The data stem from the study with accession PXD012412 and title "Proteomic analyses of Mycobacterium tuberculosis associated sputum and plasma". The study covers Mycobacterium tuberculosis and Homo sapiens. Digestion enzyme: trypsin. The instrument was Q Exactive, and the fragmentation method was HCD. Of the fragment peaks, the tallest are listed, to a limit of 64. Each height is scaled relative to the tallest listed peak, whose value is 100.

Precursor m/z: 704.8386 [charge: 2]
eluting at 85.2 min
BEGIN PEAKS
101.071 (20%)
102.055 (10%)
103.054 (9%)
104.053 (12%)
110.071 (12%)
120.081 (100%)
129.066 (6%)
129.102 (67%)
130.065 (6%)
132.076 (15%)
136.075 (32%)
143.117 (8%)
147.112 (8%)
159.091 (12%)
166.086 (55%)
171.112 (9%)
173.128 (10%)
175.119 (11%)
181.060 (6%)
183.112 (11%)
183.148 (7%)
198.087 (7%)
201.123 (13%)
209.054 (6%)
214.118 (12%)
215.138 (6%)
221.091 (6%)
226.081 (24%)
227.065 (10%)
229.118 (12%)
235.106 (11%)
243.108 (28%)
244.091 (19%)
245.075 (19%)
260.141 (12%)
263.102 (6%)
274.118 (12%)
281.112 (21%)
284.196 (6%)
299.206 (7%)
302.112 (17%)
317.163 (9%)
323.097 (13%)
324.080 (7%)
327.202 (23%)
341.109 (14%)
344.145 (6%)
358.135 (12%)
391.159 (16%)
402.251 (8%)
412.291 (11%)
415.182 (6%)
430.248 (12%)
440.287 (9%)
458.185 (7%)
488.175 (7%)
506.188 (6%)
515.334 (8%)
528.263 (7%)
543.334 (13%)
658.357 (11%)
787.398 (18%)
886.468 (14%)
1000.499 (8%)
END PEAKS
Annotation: 166.09 y1, 281.11 y2, 260.14 b2, 317.16 b3, 430.25 b4, 543.33 b5, 658.36 b6, 787.40 b7, 886.47 b8, 1000.50 b9, 263.10 y2-H2O, 391.16 y3-H2O, 506.19 y4-NH3, 402.25 a4, 515.33 a5, 284.20 internal GLI, 299.21 internal KGL, 344.15 internal DEV, 358.14 internal NQD, 412.29 internal KGLI, 458.19 internal DEVN, 101.07 imm. Q, 102.06 imm. E, 104.05 imm. M, 120.08 imm. F
Suggested sequence: MKGLIDEVNQDF
Confidence: secure, 99%
PTMs: none; Elemental formula: C61H97N15O21S; Precursor mass error: -5.5 ppm; Protein: Fibrinogen alpha chain (FGA, P02671); Protein positions: 70-81; Species: Homo sapiens; Neutral mass: 1407.663 Da; Specificity: one end was not made by the enzyme; Residues the ladder does not order: M1-K2